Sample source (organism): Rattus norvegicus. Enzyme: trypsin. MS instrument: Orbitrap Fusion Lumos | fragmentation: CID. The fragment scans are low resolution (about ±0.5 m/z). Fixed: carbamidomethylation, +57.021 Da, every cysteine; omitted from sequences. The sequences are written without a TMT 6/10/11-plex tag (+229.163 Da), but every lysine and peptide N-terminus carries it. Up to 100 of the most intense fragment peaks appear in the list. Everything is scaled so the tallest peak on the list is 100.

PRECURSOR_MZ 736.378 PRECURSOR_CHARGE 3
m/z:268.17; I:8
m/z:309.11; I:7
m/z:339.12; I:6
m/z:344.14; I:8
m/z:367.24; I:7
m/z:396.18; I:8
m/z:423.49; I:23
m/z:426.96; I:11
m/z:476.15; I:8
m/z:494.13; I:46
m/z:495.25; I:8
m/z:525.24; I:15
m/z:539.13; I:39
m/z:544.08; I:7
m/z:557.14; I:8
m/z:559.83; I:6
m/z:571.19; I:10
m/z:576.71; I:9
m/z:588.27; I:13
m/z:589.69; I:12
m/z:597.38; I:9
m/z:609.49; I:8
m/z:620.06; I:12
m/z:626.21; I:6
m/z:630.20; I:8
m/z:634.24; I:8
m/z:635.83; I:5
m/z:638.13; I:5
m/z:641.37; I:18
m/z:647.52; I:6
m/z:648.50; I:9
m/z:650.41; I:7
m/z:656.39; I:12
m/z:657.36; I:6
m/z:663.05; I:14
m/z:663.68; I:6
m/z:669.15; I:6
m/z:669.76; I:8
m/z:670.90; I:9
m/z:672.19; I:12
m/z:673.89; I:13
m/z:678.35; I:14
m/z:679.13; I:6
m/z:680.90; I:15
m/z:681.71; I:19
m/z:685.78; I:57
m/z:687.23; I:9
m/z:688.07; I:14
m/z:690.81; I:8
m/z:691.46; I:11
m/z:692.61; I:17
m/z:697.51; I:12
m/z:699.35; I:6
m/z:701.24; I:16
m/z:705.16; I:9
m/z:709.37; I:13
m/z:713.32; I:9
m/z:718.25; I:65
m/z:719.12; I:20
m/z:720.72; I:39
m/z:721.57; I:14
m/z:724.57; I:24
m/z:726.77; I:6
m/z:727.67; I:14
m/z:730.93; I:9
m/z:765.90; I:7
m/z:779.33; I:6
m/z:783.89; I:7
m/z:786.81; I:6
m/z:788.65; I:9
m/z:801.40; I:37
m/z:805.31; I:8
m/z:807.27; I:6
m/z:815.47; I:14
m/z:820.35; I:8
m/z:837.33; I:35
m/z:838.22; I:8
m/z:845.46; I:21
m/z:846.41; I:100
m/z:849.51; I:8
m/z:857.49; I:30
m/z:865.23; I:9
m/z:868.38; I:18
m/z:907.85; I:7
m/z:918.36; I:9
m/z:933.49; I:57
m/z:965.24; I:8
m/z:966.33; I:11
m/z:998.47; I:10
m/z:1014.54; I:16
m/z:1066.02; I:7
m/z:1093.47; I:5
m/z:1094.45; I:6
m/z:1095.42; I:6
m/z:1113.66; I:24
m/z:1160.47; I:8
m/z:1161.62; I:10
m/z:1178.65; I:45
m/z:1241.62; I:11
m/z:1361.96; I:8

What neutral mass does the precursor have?
It comes to 2206.112 Da, via (m/z − 1.00728) × 3.

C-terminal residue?
Y (tyrosine).

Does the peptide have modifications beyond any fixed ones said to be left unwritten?
None to report.

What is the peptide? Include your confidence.
1. ETCLIPAVQEPVFPQSY | 99%

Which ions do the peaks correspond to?
846.41 (b5), 685.78 (b10 2+), 494.13 (y4), 837.33 (y7), 857.49 (b13 2+), 1113.66 (b8), 641.37 (y5), 1014.54 (b7), 966.33 (y8), 1241.62 (b9), 476.15 (y4-H2O), 495.25 (y4 isotope), 820.35 (y7-NH3), 838.22 (y7 isotope), 783.89 (b12 2+), 1094.45 (y9), 1095.42 (y9 isotope)

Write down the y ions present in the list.
y4, y5, y7, y8 and y9.

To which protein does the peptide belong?
Ubiquitin conjugation factor E4 A (Ube4a, Q6P7A2), residues 488 to 504.

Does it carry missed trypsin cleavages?
Missed cleavages: none.

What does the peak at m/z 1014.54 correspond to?
m/z 1014.54: b7, the first 7 residues (ETCLIPA), charge 1+.